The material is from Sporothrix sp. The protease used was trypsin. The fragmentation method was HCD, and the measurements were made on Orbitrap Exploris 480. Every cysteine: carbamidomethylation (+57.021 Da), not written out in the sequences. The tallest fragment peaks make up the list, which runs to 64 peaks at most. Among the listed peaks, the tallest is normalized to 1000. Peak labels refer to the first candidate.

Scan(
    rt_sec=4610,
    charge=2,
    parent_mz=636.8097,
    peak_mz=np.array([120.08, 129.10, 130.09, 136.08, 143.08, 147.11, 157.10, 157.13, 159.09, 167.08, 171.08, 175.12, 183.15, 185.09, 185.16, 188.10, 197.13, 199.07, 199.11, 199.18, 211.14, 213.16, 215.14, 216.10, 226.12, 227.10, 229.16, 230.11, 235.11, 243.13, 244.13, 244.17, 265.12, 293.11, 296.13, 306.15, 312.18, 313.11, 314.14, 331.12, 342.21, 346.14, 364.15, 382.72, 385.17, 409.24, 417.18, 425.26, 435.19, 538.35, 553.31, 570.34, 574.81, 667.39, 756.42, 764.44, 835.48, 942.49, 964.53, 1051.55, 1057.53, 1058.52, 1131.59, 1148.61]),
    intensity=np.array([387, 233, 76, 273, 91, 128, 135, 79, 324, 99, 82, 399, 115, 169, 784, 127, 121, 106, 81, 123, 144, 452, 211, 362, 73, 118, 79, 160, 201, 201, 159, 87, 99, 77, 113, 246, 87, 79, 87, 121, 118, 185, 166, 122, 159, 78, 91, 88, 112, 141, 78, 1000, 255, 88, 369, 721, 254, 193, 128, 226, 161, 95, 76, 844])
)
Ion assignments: y1+ at 175.12, y5+ at 570.34, y6+ at 756.42, y7+ at 942.49, y8+ at 1057.53, b2+ at 216.10, b3+ at 331.12, y5-NH3+ at 553.31, b2-NH3+ at 199.07, b3-H2O+ at 313.11, a2+ at 188.10, imm(W) at 159.09
Best candidate: NTDWWPGQLR, probability 0.99
Modified residues: none
Formula: C58H81N17O16
Theoretical neutral mass: 1271.6047 Da
Precursor mass error: +0.1 ppm
Cleavages seen: 5 of 9
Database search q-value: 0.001
Protein match: Catalase-peroxidase (katG, A0ABP0BE29)